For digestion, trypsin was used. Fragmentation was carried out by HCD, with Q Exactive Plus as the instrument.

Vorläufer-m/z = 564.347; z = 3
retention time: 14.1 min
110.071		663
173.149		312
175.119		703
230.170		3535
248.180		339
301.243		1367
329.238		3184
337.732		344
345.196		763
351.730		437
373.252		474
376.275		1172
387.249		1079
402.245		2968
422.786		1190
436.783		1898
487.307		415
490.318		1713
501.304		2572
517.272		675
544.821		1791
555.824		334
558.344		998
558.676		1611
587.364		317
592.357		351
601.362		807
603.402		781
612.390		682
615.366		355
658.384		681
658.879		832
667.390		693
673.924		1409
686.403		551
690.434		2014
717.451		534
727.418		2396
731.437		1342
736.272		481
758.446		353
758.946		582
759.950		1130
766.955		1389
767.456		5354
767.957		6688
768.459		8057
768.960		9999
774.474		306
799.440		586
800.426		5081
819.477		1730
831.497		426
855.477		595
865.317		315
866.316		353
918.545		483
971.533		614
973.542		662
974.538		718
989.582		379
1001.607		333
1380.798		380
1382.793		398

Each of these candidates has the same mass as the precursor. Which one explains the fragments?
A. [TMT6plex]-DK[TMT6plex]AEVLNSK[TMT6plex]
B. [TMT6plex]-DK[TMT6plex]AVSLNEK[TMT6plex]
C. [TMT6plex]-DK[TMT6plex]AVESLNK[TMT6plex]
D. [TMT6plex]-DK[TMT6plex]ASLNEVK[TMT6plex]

C ([TMT6plex]-DK[TMT6plex]AVESLNK[TMT6plex]). Totals of matched b and y ions: 11 for A, 10 for B, 17 for C and 9 for D.

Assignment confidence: firm
Peak labels:
  230.170 intact tag
  501.304 b5²⁺
  690.434 y4
  436.783 b4²⁺
  544.821 b6²⁺
  819.477 y5
  490.318 y2
  558.676 prec-NH3³⁺
  673.924 y8²⁺
  376.275 y1
  387.249 b3²⁺
  558.344 prec-H2O³⁺
  658.879 b8²⁺+i
  601.362 b7²⁺
  603.402 y3
  345.196 b1
  658.384 b8²⁺
  918.545 y6
  351.730 b2²⁺
  989.582 y7
  592.357 b7-H2O²⁺
  1001.607 b5